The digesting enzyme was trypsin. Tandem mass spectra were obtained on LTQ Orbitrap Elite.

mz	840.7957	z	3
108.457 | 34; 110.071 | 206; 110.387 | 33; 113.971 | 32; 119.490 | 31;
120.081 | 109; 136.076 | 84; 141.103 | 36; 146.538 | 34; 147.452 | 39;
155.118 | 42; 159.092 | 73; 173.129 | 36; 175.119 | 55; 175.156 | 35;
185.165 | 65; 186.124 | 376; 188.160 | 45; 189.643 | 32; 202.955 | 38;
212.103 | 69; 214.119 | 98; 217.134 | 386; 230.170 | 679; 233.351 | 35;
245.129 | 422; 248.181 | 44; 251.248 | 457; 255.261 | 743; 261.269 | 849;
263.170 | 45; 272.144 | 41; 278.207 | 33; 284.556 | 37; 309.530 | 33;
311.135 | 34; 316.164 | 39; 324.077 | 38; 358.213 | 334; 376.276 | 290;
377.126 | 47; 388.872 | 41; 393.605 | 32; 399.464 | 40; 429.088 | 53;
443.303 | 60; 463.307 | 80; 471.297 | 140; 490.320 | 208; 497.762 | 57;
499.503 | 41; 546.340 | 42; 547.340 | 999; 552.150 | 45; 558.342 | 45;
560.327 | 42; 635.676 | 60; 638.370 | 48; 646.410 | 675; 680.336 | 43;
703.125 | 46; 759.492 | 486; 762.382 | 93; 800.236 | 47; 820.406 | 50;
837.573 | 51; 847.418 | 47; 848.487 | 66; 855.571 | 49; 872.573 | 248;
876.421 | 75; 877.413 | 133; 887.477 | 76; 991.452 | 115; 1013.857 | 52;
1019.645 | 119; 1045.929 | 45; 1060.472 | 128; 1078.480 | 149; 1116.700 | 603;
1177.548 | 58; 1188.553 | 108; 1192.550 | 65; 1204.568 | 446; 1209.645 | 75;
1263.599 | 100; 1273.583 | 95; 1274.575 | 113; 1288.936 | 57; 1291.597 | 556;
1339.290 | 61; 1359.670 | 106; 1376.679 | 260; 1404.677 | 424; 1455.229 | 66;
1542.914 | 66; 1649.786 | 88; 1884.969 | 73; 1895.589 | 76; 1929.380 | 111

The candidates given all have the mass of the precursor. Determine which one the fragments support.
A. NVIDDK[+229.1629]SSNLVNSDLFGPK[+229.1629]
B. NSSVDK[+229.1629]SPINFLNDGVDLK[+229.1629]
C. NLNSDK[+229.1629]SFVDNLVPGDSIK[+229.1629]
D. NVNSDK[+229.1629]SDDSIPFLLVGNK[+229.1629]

Best fit: D

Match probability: 99%
Assigned peaks: y1 = 376.276; y2 = 490.320; y3 = 547.340; y4 = 646.410; y5 = 759.492; y6 = 872.573; y7 = 1019.645; y8 = 1116.700; b2 = 214.119; b6 = 887.477; b9 = 1204.568; b10 = 1291.597; b11 = 1404.677; b3-17 = 311.135; b10-18 = 1273.583; b10-17 = 1274.575; a2 = 186.124; a10 = 1263.599; a11 = 1376.679; int. PF-28 = 217.134; int. PF = 245.129; int. IPF = 358.213; int. IPFL = 471.297; int. SDK[+229.1629] = 560.327; imm. F = 120.081; whole tag = 230.170